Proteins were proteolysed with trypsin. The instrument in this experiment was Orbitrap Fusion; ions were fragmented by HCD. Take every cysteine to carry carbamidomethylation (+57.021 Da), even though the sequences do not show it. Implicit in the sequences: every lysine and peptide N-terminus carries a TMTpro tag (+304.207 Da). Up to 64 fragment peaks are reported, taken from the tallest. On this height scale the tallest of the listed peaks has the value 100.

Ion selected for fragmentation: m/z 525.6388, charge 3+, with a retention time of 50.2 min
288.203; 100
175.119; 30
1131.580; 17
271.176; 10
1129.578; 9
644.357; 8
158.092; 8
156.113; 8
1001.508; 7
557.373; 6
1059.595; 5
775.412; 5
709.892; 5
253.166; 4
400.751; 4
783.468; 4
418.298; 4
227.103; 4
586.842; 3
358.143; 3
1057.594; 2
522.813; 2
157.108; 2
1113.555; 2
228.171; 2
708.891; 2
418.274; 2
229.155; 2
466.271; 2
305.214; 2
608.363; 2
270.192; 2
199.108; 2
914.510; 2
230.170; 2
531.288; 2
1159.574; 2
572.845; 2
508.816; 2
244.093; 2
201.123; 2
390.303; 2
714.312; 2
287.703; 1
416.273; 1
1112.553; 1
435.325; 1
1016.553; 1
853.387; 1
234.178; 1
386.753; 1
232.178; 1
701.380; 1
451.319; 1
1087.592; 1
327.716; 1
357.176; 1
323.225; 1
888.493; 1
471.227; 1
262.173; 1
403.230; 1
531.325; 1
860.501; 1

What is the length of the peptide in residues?
10 residues long.

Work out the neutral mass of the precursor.
Neutral mass = 3 × (m/z − 1.00728) = 1573.895 Da.

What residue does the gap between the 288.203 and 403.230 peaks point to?
They sit 115.027 apart, and that matches aspartate (D) (residue mass 115.027).

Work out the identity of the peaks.
288.20 = y2, 175.12 = y1, 271.18 = y2-NH3, 644.36 = b8++, 158.09 = y1-NH3, 1001.51 = y8, 557.37 = b2-NH3, 775.41 = y6, 400.75 = b4++, 783.47 = b4-NH3, 418.30 = b1, 227.10 = int. PE, 586.84 = b7++, 358.14 = int. PEM, 522.81 = b6++, 157.11 = y1-H2O, 466.27 = b5++, 305.21 = intact tag, 270.19 = y2-H2O, 199.11 = int. PE-CO, 914.51 = b5-NH3, 531.29 = y4, 244.09 = int. QD, 390.30 = a1, 714.31 = int. PEMLQD, 287.70 = b2++, 327.72 = b3-NH3++, 357.18 = int. LQD, 471.23 = int. PEML, 403.23 = y3

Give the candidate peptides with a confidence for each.
1. LRPEMLQDLR - 0.99

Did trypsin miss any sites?
None present.

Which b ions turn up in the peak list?
b1, b2, b4, b5, b6, b7 and b8.